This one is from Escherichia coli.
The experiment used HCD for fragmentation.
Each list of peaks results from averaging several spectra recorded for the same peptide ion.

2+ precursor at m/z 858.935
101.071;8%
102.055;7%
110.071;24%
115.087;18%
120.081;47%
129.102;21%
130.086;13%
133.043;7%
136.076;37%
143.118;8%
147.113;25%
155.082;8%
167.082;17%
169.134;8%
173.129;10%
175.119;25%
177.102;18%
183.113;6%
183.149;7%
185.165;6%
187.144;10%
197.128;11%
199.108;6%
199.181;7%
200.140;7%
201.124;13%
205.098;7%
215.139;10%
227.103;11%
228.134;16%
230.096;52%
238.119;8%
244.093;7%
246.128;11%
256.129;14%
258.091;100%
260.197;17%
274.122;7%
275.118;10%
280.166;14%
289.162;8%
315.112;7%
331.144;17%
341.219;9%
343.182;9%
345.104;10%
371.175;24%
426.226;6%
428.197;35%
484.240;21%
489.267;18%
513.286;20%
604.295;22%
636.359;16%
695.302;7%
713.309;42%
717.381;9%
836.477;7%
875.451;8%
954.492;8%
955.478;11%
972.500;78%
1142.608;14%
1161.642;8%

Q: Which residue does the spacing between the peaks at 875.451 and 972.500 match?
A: Between the peaks lies a gap of 97.049, matching proline (P), for which the residue mass is 97.053.

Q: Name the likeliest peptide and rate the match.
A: GFPC[+57.0215]IGLPGTIDNDIK
Match confidence: 99%

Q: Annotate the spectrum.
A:
y1	147.113
y2	260.197
y4	489.267
y5	604.295
y6	717.381
y8	875.451
y9	972.500
y11	1142.608
b2	205.098
y1-H2O	129.102
y1-NH3	130.086
y9-H2O	954.492
y9-NH3	955.478
a2	177.102
internal PGT-H2O	238.119
internal PGT	256.129
internal C[+57.0215]IG	331.144
internal DND	345.104
internal PC[+57.0215]I	371.175
internal PC[+57.0215]IG	428.197
internal PGTID	484.240
Imm-F	120.081
Imm-C(cam)	133.043